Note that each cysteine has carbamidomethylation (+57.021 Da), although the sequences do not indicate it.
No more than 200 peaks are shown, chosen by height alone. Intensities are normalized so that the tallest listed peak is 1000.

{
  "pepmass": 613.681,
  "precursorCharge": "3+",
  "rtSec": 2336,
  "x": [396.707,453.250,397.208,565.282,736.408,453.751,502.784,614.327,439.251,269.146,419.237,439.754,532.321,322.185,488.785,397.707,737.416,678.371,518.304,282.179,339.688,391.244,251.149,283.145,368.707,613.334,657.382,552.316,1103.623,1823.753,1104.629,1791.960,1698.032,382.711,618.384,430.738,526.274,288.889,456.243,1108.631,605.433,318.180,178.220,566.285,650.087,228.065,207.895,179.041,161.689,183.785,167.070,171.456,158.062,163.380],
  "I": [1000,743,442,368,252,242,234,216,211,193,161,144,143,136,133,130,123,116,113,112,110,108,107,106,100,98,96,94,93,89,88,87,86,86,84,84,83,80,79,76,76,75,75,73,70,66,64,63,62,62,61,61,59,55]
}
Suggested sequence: DRVGHINLVVPIAHIW (99%)
Mods: none
Bond coverage: 8 of 15
Protein: DNA-directed RNA polymerase subunit beta' (rpoC, A5FIJ4)
Residues: 100-115
Cleavage: one end was not made by the enzyme
Annotated peaks:
HI internal 251.149
PIA internal 282.179
b5^2 283.145
y2 318.180
IAH internal 322.185
b6^2 339.688
y6^2 368.707
b7^2 396.707
b7^2 iso1 397.208
b7^2 iso2 397.707
PIAH internal 419.237
b8^2 453.250
b8^2 iso1 453.751
b9^2 502.784
y4 526.274
PIAHI internal 532.321
b10^2 552.316
b5 565.282
b5 iso1 566.285
b12^2 657.382
b6 678.371
y6 736.408
y6 iso1 737.416
b10 1103.623
b10 iso1 1104.629

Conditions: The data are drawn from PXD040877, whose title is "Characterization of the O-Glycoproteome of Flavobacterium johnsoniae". The sample was prepared from Flavobacterium johnsoniae UW101. Sample details: strain: UW101; material: soluble fraction; extract: SDS-PAGE gel bands, trypsin digest. Proteins were subjected to digestion with trypsin. The spectra were recorded on Orbitrap Fusion Lumos.